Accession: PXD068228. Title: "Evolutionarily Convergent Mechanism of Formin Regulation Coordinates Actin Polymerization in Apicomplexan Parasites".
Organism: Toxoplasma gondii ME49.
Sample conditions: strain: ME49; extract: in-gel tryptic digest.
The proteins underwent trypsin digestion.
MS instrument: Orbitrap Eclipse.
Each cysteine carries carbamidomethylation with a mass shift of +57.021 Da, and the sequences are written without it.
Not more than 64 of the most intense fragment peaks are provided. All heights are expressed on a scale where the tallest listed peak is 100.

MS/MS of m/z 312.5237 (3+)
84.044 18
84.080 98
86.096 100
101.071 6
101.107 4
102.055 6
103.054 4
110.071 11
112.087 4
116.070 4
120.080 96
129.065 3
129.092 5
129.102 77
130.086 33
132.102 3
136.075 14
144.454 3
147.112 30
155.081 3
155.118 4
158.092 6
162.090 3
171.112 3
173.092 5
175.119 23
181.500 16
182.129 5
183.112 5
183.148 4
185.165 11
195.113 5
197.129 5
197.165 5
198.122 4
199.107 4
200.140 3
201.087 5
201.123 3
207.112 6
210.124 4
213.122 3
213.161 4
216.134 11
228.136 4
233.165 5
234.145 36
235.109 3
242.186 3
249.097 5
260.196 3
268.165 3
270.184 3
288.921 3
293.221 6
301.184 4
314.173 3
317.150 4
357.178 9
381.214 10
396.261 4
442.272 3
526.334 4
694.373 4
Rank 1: LKAELFSK (probable, 95%)
Molecular formula: C44H74N10O12; Calculated monoisotopic mass: 934.5488 Da; Error: +0.5 ppm; Explained intensity: 71%; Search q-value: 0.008; Protein match: RRM domain-containing protein (TGME49_206670, S8F8N1); Location: 1486-1493; Species: Toxoplasma gondii; Measured neutral mass: 934.549 Da
Explained peaks: 86.096 immonium L/I, 84.080 immonium K-NH3, 120.080 immonium F, 129.102 y(1)-H2O, 234.145 y(2), 130.086 y(1)-NH3, 147.112 y(1), 84.044 immonium E-H2O, 216.134 y(2)-H2O, 381.214 y(3), 207.112 internal FS-CO, 102.055 immonium E, 201.087 internal AE, 173.092 internal AE-CO, 101.107 immonium K, 694.373 y(6), 235.109 internal FS, 442.272 b(4), 200.140 internal KA, 314.173 internal AEL, 242.186 b(2), 213.122 b(4)-NH3(2+)